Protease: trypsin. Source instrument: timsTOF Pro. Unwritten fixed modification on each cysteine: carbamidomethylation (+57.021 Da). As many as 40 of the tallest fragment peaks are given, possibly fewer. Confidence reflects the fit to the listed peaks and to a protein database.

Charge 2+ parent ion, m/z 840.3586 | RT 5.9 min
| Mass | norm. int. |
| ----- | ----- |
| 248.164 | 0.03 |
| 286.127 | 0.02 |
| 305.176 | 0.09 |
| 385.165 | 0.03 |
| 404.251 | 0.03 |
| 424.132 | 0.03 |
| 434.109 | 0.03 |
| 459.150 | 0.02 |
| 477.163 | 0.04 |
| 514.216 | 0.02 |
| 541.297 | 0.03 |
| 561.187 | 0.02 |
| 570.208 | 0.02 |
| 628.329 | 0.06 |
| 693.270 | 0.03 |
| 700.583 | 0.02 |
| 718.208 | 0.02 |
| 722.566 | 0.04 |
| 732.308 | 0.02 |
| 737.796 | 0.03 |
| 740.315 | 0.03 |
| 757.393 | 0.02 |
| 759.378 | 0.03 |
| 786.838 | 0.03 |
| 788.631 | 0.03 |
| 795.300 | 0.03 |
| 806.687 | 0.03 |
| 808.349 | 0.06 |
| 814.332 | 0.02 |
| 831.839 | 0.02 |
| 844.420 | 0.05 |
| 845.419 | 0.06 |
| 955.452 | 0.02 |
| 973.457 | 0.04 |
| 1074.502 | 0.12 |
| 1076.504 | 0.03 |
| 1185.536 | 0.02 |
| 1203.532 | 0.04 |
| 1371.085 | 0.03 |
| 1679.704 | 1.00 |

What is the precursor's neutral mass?
1678.703 Da, obtained as 2 × (m/z − 1.00728).

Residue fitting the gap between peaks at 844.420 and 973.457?
The gap equals 129.037 and corresponds to glutamate (E), which has a residue mass of 129.043.

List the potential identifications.
AEM[Oxidation]EETESESHVGTK (secure, 99%)

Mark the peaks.
prec at 1679.704, y10 at 1074.502, y3 at 305.176, y6 at 628.329, y8 at 844.420, y11 at 1203.532, b4 at 477.163, y9 at 973.457, y13^2 at 740.315, y4 at 404.251, y2 at 248.164, b4-18 at 459.150, prec-17^2 at 831.839, y9-18 at 955.452, y11-18 at 1185.536, y7 at 757.393